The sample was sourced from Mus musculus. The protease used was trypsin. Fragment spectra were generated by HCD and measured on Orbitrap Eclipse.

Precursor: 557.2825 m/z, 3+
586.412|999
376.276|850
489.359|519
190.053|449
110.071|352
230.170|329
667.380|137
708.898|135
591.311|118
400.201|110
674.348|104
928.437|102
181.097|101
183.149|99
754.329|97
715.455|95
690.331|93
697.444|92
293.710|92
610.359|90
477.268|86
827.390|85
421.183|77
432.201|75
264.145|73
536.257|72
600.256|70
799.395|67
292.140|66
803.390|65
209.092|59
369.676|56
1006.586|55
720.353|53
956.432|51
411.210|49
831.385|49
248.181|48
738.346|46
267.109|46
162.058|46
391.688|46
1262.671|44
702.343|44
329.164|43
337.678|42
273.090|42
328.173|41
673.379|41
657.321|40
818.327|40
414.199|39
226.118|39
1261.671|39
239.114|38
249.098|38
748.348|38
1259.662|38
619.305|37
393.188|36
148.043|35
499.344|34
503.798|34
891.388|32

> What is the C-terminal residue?
It is lysine (K).

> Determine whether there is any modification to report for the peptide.
Yep: acetylation on the N-terminus, oxidation on M1, oxidation on M2 and a TMT 6/10/11-plex tag on K12.

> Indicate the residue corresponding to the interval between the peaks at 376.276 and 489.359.
The gap is 113.083, which matches leucine or isoleucine (L/I), residue mass 113.084.

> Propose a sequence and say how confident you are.
#1 (+42.01)-M(+15.99)M(+15.99)NGRPGHEPLK(+229.16) (high)

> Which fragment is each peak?
y1 +K(+229.16) 376.276
y2 +L 489.359
y3 +P 586.412
y3^2 293.710
y4 +E 715.455
y7 +PGH 1006.586
y7^2 503.798
y9^2 +GR 610.359
y10^2 +N 667.380
b1 +(+42.01)-M(+15.99) 190.053
b7 818.327
y4-18 697.444
b2-64 273.090
b5-64 600.256
b7-64 754.329
b8-64 891.388
a1 162.058
HE-28 internal 239.114
HE-18 internal 249.098
HE internal 267.109
PGH internal 292.140
NGR internal 328.173
PGHE internal 421.183
Imm-H 110.071
tag ion 230.170

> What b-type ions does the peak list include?
b1 and b7.